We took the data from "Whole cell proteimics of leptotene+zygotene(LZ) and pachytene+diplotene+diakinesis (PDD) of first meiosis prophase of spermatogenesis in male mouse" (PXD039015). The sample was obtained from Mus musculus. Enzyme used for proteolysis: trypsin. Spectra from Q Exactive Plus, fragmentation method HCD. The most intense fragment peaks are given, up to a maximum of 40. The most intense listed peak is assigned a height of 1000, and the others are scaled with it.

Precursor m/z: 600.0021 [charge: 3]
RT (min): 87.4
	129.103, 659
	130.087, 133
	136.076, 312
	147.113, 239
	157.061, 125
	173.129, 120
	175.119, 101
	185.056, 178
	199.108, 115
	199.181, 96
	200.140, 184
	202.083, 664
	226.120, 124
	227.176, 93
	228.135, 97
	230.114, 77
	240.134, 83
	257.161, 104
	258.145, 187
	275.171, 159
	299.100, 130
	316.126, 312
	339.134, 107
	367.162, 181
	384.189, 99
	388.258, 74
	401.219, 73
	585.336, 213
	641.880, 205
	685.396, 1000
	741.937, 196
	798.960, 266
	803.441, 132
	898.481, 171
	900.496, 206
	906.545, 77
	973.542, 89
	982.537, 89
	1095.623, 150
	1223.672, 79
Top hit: SNNISISERPVNVLQK
Conf.: almost certain, 99%
Other candidates: none in contention
Formula: C76H132N24O26
Error: +5.6 ppm
Cleavages seen: 8 of 15
Observed mass: 1796.984 Da
Stretches of unproven order: S1-N2, S7-V13
Annotation: y12++ at 685.396, b2 at 202.083, y1-H2O at 129.103, b3 at 316.126, y14++ at 798.960, y1 at 147.113, y10++ at 585.336, y11++ at 641.880, y13++ at 741.937, y2-NH3 at 258.145, internal NI-CO at 200.140, b2-NH3 at 185.056, y2 at 275.171, y1-NH3 at 130.087, b3-NH3 at 299.100, y2-H2O at 257.161, internal NI at 228.135, y3 at 388.258